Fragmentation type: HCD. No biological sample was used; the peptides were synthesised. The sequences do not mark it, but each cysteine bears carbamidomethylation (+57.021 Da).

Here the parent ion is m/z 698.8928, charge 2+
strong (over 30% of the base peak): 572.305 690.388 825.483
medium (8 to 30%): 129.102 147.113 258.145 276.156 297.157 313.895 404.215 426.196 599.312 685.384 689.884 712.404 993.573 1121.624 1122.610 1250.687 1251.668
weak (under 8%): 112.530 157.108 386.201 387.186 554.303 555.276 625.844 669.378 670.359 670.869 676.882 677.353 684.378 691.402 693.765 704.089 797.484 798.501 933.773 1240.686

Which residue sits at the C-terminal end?
Lysine, K.

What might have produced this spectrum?
REIAEILPAQEK
Chance of being right: 0.99

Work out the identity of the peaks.
147.113 (y1), 276.156 (y2), 404.215 (y3), 572.305 (y5), 685.384 (y6), 1240.686 (y11), 599.312 (b5), 712.404 (b6), 825.483 (b7), 993.573 (b9), 1121.624 (b10), 1250.687 (b11), 625.844 (b11²⁺), 129.102 (y1-H2O), 258.145 (y2-H2O), 386.201 (y3-H2O), 387.186 (y3-NH3), 554.303 (y5-H2O), 555.276 (y5-NH3), 797.484 (a7), 689.884 (p-H2O²⁺), 690.388 (p-NH3²⁺), 297.157 (internal PAQ), 426.196 (internal PAQE)

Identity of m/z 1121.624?
That peak, m/z 1121.624, is b10: the first 10 residues (REIAEILPAQ), charge 1+.

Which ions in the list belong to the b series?
b5, b6, b7, b9, b10 and b11.